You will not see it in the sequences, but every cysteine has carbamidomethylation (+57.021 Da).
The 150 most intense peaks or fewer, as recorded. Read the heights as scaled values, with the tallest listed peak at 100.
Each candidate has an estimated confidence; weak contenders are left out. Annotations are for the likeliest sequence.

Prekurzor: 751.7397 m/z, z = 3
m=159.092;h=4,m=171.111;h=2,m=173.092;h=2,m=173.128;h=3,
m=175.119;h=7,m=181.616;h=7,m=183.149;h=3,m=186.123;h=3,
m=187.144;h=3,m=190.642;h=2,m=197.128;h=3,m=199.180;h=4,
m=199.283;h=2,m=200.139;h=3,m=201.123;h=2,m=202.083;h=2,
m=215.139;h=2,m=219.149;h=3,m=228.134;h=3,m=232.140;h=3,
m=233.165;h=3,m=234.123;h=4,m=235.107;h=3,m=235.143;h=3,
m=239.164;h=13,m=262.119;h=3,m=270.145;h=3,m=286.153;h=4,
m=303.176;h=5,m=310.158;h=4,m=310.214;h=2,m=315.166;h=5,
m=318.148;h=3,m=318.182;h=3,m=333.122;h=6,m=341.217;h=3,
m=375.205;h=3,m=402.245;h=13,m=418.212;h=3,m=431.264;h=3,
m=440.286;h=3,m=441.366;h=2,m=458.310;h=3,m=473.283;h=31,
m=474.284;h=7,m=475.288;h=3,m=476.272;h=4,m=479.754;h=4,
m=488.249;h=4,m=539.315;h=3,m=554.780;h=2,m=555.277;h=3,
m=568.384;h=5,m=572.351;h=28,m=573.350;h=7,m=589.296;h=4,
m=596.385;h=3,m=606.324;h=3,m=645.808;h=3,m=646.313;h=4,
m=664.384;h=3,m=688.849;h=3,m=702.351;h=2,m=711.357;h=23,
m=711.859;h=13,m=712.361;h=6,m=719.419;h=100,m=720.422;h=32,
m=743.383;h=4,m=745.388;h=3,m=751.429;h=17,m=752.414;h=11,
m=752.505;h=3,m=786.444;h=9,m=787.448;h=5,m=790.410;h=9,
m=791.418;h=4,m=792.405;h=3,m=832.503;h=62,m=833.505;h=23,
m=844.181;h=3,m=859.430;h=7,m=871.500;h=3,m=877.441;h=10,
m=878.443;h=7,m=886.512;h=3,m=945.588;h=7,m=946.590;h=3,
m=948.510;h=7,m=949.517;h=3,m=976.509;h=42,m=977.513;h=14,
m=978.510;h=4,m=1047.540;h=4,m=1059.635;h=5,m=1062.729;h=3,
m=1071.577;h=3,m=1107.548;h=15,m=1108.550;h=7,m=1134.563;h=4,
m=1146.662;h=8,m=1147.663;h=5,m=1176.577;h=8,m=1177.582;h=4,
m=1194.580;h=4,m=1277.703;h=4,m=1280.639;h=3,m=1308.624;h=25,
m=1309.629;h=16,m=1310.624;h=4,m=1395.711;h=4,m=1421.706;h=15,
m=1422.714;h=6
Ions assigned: 171.11 int(VA), 175.12 y1, 200.14 int(NL-CO), 202.08 int(SN), 228.13 int(NL), 232.14 y2, 286.15 y3-NH3, 303.18 y3, 315.17 int(SNL), 318.15 int(SVM), 318.18 int(FVA), 333.12 int(MSN), 341.22 int(NLI), 402.25 y4, 431.26 int(IFVA), 473.28 y5, 474.28 y5 M+1, 475.29 y5 M+2, 479.75 b8-H2O++, 572.35 y6, 573.35 y6 M+1, 645.81 b11-H2O++, 646.31 b11-H2O++ M+1, 702.35 b12-H2O++, 711.36 b12++, 711.86 b12++ M+1, 712.36 b12++ M+2, 719.42 y7, 720.42 y7 M+1, 790.41 b6, 791.42 b6 M+1, 832.50 y8, 833.51 y8 M+1, 859.43 b7-H2O, 877.44 b7, 878.44 b7 M+1, 945.59 y9, 946.59 y9 M+1, 948.51 a8, 949.52 a8 M+1, 976.51 b8, 977.51 b8 M+1, 978.51 b8 M+2, 1059.64 y10, 1107.55 b9, 1108.55 b9 M+1, 1146.66 y11, 1147.66 y11 M+1, 1176.58 b10-H2O, 1177.58 b10-H2O M+1, 1194.58 b10, 1277.70 y12, 1308.62 b11, 1309.63 b11 M+1, 1310.62 b11 M+2, 1421.71 b12, 1422.71 b12 M+1
Rank 1: IVREYESVMSNLIFVAVAGR - very strong
Modifications: none | Calculated monoisotopic mass: 2252.1987 Da | Intensity explained: 75% | Bonds covered: 14 of 19 | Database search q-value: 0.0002 | Protein match: Bifunctional phosphoribosylaminoimidazole carboxylase/phosphoribosylaminoimidazole succinocarboxamide synthetase (Paics, Q9I7S8) | Observed mass: 2252.197 Da

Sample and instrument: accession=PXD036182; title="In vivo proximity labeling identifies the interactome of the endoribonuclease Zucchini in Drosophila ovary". The biological source of the sample is Drosophila melanogaster. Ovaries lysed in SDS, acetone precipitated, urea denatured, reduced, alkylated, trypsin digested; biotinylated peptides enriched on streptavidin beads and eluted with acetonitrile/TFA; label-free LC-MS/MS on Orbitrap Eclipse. Sample conditions: material: ovary; extract: streptavidin-enriched biotinylated peptides. The protein sample was treated with trypsin for digestion. The fragmentation method was HCD, and the measurements were made on Orbitrap Eclipse.